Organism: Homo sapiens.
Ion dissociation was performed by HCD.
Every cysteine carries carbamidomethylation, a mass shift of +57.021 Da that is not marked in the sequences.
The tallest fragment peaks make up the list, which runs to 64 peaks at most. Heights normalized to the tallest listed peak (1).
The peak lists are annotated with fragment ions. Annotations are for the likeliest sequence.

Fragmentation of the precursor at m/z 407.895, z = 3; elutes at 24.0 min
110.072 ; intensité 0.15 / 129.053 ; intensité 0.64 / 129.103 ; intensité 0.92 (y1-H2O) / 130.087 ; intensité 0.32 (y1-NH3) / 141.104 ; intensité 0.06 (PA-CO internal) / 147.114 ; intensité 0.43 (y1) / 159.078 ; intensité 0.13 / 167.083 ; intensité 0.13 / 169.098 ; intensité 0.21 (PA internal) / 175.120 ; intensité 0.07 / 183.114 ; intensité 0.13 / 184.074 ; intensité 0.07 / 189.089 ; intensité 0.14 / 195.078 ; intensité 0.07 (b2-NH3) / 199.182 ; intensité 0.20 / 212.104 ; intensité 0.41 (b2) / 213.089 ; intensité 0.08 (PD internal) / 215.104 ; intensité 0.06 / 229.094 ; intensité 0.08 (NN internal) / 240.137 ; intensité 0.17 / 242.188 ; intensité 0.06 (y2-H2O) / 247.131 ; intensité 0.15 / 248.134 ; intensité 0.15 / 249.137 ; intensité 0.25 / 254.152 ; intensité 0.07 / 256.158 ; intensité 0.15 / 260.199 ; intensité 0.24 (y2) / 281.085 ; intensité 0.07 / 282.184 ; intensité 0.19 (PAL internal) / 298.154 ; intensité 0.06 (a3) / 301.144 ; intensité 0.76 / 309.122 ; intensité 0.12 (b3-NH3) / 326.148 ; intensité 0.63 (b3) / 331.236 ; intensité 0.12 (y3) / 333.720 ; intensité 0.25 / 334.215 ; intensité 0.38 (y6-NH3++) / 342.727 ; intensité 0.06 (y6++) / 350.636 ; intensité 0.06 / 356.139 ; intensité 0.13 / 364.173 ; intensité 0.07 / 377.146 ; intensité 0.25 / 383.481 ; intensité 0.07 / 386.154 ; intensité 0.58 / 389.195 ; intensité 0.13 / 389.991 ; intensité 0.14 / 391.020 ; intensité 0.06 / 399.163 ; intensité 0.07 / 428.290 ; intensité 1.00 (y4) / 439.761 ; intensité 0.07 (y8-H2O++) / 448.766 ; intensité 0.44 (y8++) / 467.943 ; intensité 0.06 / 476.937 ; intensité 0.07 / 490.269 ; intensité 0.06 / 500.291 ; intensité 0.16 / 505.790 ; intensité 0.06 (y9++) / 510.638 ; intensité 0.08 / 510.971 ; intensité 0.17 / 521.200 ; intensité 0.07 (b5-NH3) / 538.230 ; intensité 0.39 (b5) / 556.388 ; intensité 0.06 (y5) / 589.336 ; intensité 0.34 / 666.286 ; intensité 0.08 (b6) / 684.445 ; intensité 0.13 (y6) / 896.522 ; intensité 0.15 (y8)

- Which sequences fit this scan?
  PNNPDQKPALK (confidence 0.99)

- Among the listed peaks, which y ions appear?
  y1, y2, y3, y4, y5, y6, y8 and y9.

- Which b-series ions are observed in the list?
  b2, b3, b5 and b6.

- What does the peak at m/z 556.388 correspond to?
  The peak at m/z 556.388 is y5: the last 5 residues (KPALK), charge 1+.